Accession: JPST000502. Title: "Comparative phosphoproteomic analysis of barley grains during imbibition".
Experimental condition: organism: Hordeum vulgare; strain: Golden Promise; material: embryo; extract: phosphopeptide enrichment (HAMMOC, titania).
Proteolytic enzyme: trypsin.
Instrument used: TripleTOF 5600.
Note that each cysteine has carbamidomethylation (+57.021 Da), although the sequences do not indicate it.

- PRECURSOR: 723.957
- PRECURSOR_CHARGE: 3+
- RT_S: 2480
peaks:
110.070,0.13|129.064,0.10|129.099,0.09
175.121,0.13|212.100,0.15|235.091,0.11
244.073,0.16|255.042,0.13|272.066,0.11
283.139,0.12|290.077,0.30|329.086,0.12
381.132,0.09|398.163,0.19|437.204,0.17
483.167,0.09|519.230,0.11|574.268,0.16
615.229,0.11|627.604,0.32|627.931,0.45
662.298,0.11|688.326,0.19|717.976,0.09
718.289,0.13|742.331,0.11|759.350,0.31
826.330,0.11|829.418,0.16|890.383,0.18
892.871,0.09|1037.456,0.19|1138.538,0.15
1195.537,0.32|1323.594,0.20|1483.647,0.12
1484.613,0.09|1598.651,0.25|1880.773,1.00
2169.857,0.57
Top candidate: ECPNADCGAGTFMANHFDR
Est. probability: 99%
Alternative assignments: -
Modifications: only the fixed ones
Explained intensity: 70%
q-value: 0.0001
Precursor neutral mass: 2168.849 Da
Stretches of unproven order: E1-C2, P3-A5, G8-A9, G10-T11, H16-D18
Ions assigned:
110.07,imm(H)
129.06,int. GA
175.12,y1
212.10,int. PN
272.07,b2-H2O
283.14,int. PNA
290.08,b2
398.16,int. PNAD
483.17,b4-H2O
519.23,y8++
574.27,y4
662.30,y12++
688.33,y5
718.29,precursor-NH3+++
742.33,y6-NH3
759.35,y6
826.33,y15-H2O++
890.38,y7
1037.46,y8
1195.54,y10
1323.59,y12
1483.65,y13
1598.65,y14
1880.77,y17
2169.86,precursor